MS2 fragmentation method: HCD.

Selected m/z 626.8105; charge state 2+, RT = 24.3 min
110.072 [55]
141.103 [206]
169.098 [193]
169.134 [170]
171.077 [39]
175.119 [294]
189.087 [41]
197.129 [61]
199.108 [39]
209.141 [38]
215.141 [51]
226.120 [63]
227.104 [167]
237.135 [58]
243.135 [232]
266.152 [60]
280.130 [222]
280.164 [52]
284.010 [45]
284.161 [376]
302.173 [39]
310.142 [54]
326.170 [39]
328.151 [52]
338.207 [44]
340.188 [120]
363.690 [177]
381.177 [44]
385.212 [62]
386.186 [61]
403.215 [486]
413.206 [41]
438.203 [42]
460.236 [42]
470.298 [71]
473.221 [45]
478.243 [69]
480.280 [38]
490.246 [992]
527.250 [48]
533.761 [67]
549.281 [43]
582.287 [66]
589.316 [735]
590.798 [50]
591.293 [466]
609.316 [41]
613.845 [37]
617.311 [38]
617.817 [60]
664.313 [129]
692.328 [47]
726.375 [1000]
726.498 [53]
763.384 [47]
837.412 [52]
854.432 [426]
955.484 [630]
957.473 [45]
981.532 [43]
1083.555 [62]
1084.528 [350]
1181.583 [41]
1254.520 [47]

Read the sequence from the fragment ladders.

Neutral mass 1251.606 Da (precursor m/z 626.8105, 2+).

y ladder, read from the C-terminal end, beginning with water plus a proton (19.018):
y1 175.119: +156.101 = R
y3 403.215: +228.096 = maybe D + L/I, or E + V, or M + P, or N + N; order not shown
y4 490.246: +87.031 = S
y5 589.316: +99.070 = V
y6 726.375: +137.059 = H
y7 854.432: +128.057 = Q
y8 955.484: +101.052 = T
y9 1084.528: +129.044 = tentatively E
y10 1181.583: +97.055 = P
Last y ion to MH+: 71.03 = A

b ions read from the N-terminal end; the starting point is a proton (1.007):
b2 169.098: +168.091 = maybe A + P; order not shown
b? 527.250: +358.152 = a gap of unknown composition
b? 664.313: +137.063 = H
b? 763.384: +99.071 = V

Combined: AP[129.044]TQHVS[228.096]R. These steps give only the mass of each gap.

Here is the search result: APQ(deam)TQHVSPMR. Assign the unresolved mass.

- Q(deam): calculated 129.043, observed 129.044
- PM: calculated 228.093, observed 228.096
The whole peptide comes to 1251.603 Da, against 1251.606 measured.

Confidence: firm
What each peak is:
175.119: y1+ +R
403.215: y3+ +PM
490.246: y4+ +S
589.316: y5+ +V
726.375: y6+ +H
363.690: y6++
854.432: y7+ +Q
955.484: y8+ +T
478.243: y8++
1084.528: y9+ +Q(deam)
1181.583: y10+ +P
591.293: y10++
169.098: b2+ +AP
527.250: b5+ +Q(deam)TQ
664.313: b6+ +H
763.384: b7+ +V
386.186: y3-NH3+
473.221: y4-NH3+
837.412: y7-NH3+
533.761: y9-H2O++
582.287: y10-H2O++
280.130: b3-H2O+
381.177: b4-H2O+
141.103: a2+
199.108: int PQ(deam)-CO
209.141: int HV-CO
227.104: int PQ(deam)
237.135: int HV
266.152: int VSP-H2O
284.161: int VSP
310.142: int PQ(deam)T-H2O
328.151: int PQ(deam)T
110.072: H immonium